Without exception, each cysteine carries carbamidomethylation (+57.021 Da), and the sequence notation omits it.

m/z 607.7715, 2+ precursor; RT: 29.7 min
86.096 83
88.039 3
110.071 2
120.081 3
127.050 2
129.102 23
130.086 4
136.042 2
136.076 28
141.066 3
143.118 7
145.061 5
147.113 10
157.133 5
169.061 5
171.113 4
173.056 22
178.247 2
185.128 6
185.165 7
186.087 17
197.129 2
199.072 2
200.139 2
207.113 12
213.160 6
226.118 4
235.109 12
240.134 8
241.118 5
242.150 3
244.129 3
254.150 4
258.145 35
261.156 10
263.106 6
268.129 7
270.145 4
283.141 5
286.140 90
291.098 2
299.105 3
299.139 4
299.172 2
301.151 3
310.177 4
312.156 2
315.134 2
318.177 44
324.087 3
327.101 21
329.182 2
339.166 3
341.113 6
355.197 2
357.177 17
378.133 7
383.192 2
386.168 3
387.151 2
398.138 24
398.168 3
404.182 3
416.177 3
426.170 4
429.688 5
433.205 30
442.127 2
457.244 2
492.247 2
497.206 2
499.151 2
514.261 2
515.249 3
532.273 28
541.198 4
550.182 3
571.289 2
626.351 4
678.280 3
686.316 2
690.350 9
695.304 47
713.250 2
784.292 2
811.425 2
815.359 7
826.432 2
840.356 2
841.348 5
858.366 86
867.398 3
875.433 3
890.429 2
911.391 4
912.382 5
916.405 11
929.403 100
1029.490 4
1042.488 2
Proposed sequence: DGLAYM[Dioxidation]VDGNK
Match confidence: 90%
Modified residues: dioxidation on M6; Share of listed intensity explained: 81%; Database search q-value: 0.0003; Precursor neutral mass: 1213.528 Da
Identified fragments: 147.113 is y1, 261.156 is y2, 318.177 is y3, 433.205 is y4, 532.273 is y5, 695.304 is y6, 858.366 is y7, 429.688 is y7++, 929.403 is y8, 1042.488 is y9, 173.056 is b2, 286.140 is b3, 357.177 is b4, 129.102 is y1-H2O, 130.086 is y1-NH3, 244.129 is y2-NH3, 301.151 is y3-NH3, 416.177 is y4-NH3, 514.261 is y5-H2O, 515.249 is y5-NH3, 678.280 is y6-NH3, 840.356 is y7-H2O, 841.348 is y7-NH3, 911.391 is y8-H2O, 912.382 is y8-NH3, 268.129 is b3-H2O, 339.166 is b4-H2O, 88.039 is a1, 145.061 is a2, 258.145 is a3, 329.182 is a4, 143.118 is int(GL-CO), 157.133 is int(LA-CO), 171.113 is int(GL), 185.128 is int(LA), 207.113 is int(AY-CO), 235.109 is int(AY), 242.150 is int(GLA), 263.106 is int(M[Dioxidation]V), 299.105 is int(YM[Dioxidation]-CO), 327.101 is int(YM[Dioxidation]), 378.133 is int(M[Dioxidation]VD), 386.168 is int(VDGN), 398.138 is int(AYM[Dioxidation]), 426.170 is int(YM[Dioxidation]V), 497.206 is int(AYM[Dioxidation]V), 541.198 is int(YM[Dioxidation]VD), 86.096 is immonium L/I, 136.076 is immonium Y

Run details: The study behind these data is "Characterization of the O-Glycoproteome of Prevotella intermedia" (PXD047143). The sample was taken from Prevotella intermedia ATCC 25611 = DSM 20706. Sample conditions: strain: ATCC 25611. The digesting enzyme was trypsin. Which instrument? Orbitrap Fusion Lumos.